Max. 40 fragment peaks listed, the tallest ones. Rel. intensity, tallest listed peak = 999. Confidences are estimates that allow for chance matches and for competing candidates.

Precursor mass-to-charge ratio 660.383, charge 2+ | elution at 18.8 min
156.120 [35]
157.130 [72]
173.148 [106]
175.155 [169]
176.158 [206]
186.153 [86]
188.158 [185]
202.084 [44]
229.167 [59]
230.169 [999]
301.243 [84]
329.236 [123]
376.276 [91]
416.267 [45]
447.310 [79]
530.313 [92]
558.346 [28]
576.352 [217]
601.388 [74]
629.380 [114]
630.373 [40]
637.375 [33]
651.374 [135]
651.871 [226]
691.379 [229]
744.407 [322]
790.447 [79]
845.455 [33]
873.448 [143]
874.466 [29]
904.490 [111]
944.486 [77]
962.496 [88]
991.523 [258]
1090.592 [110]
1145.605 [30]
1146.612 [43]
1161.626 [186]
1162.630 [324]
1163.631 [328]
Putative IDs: {"(tmt)-VSNVDEAK(tmt)": 0.99}
Modified residues: a TMT 6/10/11-plex tag on the N-terminus and a TMT 6/10/11-plex tag on K8
Chemical formula: C51[13C]8H100N12[15N]2O19
Observed mass: 1318.751 Da
Peak annotations:
202.08: internal SN
230.17: intact tag
301.24: a1
329.24: b1
376.28: y1
416.27: b2
447.31: y2
530.31: b3
558.35: y3-18
576.35: y3
601.39: a4
629.38: b4
651.37: precursor-18^2
651.87: precursor-17^2
691.38: y4
744.41: b5
790.45: y5
845.46: a6
873.45: b6
904.49: y6
944.49: b7
991.52: y7

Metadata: Experimental condition: organism: Haematococcus pluvialis; material: extracellular vesicles from culture medium; treatment: high light (350 µmol/m2/s) and sodium acetate (45 mM) stress; extract: exosome protein extraction kit, tryptic peptides; method: TMT labelling, HPLC fractionation, LC-MS/MS. Proteolysis: trypsin.